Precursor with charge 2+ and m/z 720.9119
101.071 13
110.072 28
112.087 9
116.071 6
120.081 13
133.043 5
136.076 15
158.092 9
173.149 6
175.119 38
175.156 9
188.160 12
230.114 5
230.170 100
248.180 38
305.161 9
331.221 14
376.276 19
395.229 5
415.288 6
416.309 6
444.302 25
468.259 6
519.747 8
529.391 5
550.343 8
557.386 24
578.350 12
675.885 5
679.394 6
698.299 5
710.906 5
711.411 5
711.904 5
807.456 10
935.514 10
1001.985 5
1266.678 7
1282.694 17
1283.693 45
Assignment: (tmt)-KGYTQQLAFR
Assignment confidence: 0.55
Also possible: K(tmt)GYTQQLAFR 0.30
The fragments leave the site open.
Neutral mass: 1439.809 Da
Ions assigned for the leading candidate: Imm-Q 101.071, Imm-R-NH3 112.087, Imm-F 120.081, Imm-Y 136.076, y1-NH3 158.092, y1 175.119, tag ion 230.170, y2-NH3 305.161, b5-H2O(2+) 395.229, b2 415.288, b6(2+) 468.259, b3 578.350, b4 679.394, precursor-H2O(2+) 711.904, b5 807.456, b6 935.514

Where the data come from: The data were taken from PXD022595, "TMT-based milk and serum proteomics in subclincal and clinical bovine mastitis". The biological material was derived from Bos taurus. Sample details: material: serum. Proteins were proteolysed with trypsin. Tandem mass spectra were obtained on Q Exactive.